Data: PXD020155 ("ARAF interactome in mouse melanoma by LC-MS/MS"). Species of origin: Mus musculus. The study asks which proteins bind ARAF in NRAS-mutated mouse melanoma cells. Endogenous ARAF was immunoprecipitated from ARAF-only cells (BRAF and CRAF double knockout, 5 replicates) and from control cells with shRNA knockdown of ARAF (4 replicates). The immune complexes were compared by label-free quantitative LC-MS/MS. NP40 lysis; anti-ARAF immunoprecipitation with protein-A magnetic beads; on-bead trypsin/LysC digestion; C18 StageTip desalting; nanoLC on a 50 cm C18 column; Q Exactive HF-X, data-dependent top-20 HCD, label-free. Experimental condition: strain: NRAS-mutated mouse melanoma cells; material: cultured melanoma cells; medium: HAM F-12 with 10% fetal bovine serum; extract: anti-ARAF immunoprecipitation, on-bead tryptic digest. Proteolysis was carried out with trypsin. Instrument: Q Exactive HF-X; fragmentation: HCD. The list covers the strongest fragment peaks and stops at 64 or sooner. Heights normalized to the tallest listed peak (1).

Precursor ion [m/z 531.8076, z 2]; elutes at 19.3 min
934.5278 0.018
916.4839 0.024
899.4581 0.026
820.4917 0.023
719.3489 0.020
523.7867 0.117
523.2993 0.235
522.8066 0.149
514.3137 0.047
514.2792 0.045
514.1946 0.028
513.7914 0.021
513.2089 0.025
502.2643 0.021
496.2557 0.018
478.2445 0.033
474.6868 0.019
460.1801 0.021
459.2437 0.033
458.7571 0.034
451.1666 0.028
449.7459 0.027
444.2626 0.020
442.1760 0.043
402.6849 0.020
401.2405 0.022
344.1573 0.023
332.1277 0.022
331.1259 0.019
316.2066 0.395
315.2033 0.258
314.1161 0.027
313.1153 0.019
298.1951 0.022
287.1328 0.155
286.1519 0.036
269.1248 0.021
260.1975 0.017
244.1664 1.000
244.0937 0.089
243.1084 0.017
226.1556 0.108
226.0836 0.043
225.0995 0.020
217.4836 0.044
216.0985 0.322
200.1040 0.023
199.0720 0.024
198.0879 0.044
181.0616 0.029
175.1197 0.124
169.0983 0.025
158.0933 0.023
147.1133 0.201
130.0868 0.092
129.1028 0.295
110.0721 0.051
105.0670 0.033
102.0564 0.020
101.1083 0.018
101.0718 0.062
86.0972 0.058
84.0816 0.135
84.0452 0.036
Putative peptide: QNLERFKK (65%)
Annotated peaks: imm. E-H2O 84.0452, imm. K-NH3 84.0816, imm. L/I 86.0972, a1 101.0718, imm. K 101.1083, imm. E 102.0564, y1-H2O 129.1028, y1-NH3 130.0868, y1 147.1133, b2-H2O 225.0995, b2-NH3 226.0836, b2 243.1084, b7-H2O 2+ 449.7459, b7 2+ 458.7571, precursor-H2O 2+ 522.8066, precursor-NH3 2+ 523.2993, y6 820.4917, b7-NH3 899.4581, b7 916.4839